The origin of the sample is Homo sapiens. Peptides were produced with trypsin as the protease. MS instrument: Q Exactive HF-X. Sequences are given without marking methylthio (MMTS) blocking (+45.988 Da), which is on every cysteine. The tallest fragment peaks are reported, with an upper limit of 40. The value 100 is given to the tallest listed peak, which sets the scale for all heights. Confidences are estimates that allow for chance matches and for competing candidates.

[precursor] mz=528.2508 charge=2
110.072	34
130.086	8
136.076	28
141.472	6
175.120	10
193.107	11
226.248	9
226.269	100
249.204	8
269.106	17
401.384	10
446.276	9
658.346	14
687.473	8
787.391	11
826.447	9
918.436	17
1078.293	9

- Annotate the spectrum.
  175.120	y1
446.276	y4
658.346	y6
787.391	y7
918.436	y8
269.106	b2
110.072	Imm-H

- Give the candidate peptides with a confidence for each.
  HMEPDLSAR
Reliability: 0.99

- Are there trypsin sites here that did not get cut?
  None present.

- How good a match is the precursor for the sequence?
  Using the theoretical m/z of 528.2506, one obtains an error of +0.4 ppm.

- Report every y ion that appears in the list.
  y1, y4, y6, y7 and y8.

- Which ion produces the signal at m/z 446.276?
  The annotation at m/z 446.276 is y4, which stands for the last 4 residues (LSAR), charge 1+.